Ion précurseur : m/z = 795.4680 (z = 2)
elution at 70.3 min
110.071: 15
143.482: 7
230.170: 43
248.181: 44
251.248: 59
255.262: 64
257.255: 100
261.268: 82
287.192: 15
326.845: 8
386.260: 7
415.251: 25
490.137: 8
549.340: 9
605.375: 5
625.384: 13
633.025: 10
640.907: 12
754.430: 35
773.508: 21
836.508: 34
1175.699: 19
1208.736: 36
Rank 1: [TMT6plex]-GQPLEPK[TMT6plex]VYT [0.99]
PTMs: a TMT 6/10/11-plex tag on the N-terminus and a TMT 6/10/11-plex tag on K7
Elemental formula: C68[13C]8H122N14[15N]2O20
Calculated mass: 1588.9230 Da
Cleavages seen: 5 of 9
Observed mass: 1588.921 Da
Specificity: one end was not made by the enzyme
Residues whose order the peaks leave open: P3-L4, P6-K7, V8-T10
What each peak is: 836.508 y5, 287.192 b1, 415.251 b2, 625.384 b4, 754.430 b5, 1208.736 b7, 230.170 whole tag

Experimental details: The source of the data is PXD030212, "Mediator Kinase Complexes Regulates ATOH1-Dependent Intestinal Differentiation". The sample under study is from Mus musculus. Recorded for this sample: material: small intestinal organoids. Enzyme: trypsin. Recorded on Orbitrap Exploris 480.